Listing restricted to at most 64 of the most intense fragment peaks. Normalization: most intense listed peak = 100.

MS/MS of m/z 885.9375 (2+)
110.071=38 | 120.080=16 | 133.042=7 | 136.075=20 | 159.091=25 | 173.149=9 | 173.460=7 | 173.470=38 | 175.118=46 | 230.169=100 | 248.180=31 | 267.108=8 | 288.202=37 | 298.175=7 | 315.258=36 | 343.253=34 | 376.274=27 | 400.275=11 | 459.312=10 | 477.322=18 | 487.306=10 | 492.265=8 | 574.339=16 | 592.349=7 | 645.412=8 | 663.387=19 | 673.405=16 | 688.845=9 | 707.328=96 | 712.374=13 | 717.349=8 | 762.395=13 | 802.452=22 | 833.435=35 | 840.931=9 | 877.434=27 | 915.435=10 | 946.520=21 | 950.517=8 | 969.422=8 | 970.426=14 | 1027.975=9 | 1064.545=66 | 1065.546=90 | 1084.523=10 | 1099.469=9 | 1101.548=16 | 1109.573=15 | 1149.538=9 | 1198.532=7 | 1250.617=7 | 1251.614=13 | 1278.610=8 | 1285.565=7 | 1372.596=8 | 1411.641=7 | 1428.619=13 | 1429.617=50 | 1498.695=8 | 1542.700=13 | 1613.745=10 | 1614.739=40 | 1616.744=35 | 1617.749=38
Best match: [+229.1629]-IGSSVEFDWC[+57.0215]SVR (prob. 0.99)
Chemical formula: C75[13C]4H120N19[15N]O24S; Backbone bonds with an ion: 9 of 12; Protein: Pyrimidine-specific carbamoyl phosphate synthase-aspartate carbamoyl transferase (CTHT_0032600, G0S583); Location: 1009-1021; Residues the ladder does not order: F7-D8, C10-V12
Assignments:
110.071=38 "?" | 120.080=16 "immonium F" | 133.042=7 "immonium C(cam)" | 136.075=20 "?" | 159.091=25 "immonium W" | 173.149=9 "?" | 173.460=7 "?" | 173.470=38 "?" | 175.118=46 "y1" | 230.169=100 "intact tag" | 248.180=31 "?" | 267.108=8 "?" | 288.202=37 "?" | 298.175=7 "?" | 315.258=36 "a1" | 343.253=34 "b1" | 376.274=27 "?" | 400.275=11 "b2" | 459.312=10 "a3" | 477.322=18 "?" | 487.306=10 "b3" | 492.265=8 "?" | 574.339=16 "b4" | 592.349=7 "?" | 645.412=8 "a5" | 663.387=19 "?" | 673.405=16 "b5" | 688.845=9 "?" | 707.328=96 "y5" | 712.374=13 "?" | 717.349=8 "?" | 762.395=13 "?" | 802.452=22 "b6" | 833.435=35 "?" | 840.931=9 "?" | 877.434=27 "?" | 915.435=10 "?" | 946.520=21 "?" | 950.517=8 "?" | 969.422=8 "y7" | 970.426=14 "?" | 1027.975=9 "?" | 1064.545=66 "b8" | 1065.546=90 "?" | 1084.523=10 "?" | 1099.469=9 "?" | 1101.548=16 "?" | 1109.573=15 "?" | 1149.538=9 "?" | 1198.532=7 "?" | 1250.617=7 "b9" | 1251.614=13 "?" | 1278.610=8 "?" | 1285.565=7 "?" | 1372.596=8 "?" | 1411.641=7 "?" | 1428.619=13 "y12" | 1429.617=50 "?" | 1498.695=8 "?" | 1542.700=13 "?" | 1613.745=10 "?" | 1614.739=40 "?" | 1616.744=35 "?" | 1617.749=38 "?"

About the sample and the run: The sample was prepared from Thermochaetoides thermophila. Peptides were generated by digestion with trypsin. The measurements used Q Exactive Plus as the mass spectrometer and HCD for fragmentation.